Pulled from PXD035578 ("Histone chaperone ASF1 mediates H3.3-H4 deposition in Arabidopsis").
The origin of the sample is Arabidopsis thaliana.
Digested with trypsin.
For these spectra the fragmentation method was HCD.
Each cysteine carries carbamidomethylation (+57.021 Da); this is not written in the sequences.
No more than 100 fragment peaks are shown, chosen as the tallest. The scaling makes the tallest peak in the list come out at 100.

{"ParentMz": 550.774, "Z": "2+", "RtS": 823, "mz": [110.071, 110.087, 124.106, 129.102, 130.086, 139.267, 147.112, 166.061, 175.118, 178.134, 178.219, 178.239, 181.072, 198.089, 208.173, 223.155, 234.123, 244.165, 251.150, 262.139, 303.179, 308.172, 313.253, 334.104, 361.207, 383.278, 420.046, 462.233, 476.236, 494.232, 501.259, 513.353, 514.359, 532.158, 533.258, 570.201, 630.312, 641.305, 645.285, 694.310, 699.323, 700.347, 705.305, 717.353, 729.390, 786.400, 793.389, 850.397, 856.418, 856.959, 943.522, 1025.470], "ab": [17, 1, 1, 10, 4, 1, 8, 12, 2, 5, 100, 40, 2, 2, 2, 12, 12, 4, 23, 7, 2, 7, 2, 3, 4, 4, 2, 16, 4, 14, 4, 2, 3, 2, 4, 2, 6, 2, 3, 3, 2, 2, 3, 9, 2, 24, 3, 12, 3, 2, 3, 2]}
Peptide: LHGVAM[Oxidation]DVDK - 0.99
PTMs: oxidation on M6
Calculated monoisotopic mass: 1099.5332 Da
Intensity explained: 41%
Residues whose order the peaks leave open: A5-M6
Matched peaks: 110.071 imm. H | 129.102 y1-H2O | 130.086 y1-NH3 | 147.112 y1 | 223.155 a2 | 251.150 b2 | 262.139 y2 | 308.172 b3 | 334.104 internal AM[Oxidation]D | 361.207 y3 | 462.233 y9-CH4SO²⁺ | 476.236 y4 | 494.232 y9²⁺ | 630.312 y6-CH4SO | 694.310 y6 | 786.400 y8-CH4SO | 850.397 y8